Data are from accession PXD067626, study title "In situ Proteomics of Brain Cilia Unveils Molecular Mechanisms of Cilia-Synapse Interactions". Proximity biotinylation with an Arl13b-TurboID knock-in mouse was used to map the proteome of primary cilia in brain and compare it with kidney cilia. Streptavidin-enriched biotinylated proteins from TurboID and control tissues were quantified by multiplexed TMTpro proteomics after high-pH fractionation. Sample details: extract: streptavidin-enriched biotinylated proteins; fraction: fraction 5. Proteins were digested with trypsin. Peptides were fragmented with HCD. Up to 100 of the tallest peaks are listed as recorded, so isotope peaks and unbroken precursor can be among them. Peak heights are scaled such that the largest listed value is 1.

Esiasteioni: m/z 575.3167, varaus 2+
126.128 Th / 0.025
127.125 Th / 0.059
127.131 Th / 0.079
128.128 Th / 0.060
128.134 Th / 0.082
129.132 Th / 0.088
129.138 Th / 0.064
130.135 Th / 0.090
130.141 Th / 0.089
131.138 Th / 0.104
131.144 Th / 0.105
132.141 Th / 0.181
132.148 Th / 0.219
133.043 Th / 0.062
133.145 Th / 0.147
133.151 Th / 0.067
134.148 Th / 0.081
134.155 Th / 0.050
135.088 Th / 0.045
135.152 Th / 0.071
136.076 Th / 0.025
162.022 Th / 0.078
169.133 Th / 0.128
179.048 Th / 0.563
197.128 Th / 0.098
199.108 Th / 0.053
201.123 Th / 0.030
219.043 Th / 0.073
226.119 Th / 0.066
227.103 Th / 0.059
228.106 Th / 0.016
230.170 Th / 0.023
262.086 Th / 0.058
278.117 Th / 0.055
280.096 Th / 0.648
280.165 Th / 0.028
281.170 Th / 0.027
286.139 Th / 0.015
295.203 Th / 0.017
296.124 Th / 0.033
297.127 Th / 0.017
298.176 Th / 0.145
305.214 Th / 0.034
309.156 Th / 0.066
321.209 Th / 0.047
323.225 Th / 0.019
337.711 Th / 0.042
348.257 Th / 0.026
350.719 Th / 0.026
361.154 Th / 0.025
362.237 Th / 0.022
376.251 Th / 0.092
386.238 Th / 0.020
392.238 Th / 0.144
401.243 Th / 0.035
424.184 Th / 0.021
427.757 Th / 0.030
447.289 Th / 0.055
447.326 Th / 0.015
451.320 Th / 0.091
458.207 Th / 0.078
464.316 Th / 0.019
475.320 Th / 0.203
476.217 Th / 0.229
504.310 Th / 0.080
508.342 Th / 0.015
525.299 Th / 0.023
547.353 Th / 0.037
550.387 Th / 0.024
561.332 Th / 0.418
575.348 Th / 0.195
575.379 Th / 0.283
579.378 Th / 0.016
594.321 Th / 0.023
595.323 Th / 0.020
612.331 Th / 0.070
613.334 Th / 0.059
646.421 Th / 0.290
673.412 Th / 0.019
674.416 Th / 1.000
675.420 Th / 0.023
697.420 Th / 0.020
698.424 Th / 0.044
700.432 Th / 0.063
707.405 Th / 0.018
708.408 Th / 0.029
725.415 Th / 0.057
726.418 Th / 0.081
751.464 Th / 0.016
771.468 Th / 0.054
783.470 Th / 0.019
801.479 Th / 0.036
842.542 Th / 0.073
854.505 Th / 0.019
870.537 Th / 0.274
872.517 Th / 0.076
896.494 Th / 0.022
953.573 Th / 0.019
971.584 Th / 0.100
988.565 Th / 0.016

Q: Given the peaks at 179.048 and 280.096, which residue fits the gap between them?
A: The peaks are 101.048 apart, matching threonine (T) with residue mass 101.048.

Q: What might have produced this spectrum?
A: {"[TMTpro]-AQGLPVTC[Carbamidomethyl]": "confident"}

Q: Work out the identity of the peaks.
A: reporter 126.128 | reporter 127.125 | reporter 127.131 | reporter 128.128 | reporter 128.134 | reporter 129.132 | reporter 129.138 | reporter 130.135 | reporter 130.141 | reporter 131.138 | reporter 131.144 | reporter 132.141 | reporter 132.148 | imm. C(cam) 133.043 | reporter 133.145 | reporter 133.151 | reporter 134.148 | reporter 134.155 | reporter 135.152 | int PV-CO 169.133 | y1 179.048 | int PV 197.128 | int VT 201.123 | y2-H2O 262.086 | y2 280.096 | int PVT-H2O 280.165 | int PVT 298.176 | intact tag 305.214 | a1 348.257 | y3-H2O 361.154 | b1 376.251 | y4-H2O 458.207 | y4 476.217 | b2 504.310 | b3 561.332 | a4 646.421 | b4 674.416 | b4 isotope 675.420 | b5 771.468 | a6 842.542 | b6 870.537 | b7-H2O 953.573 | b7 971.584

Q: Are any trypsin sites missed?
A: There are none.

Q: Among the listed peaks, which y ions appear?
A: y1, y2 and y4.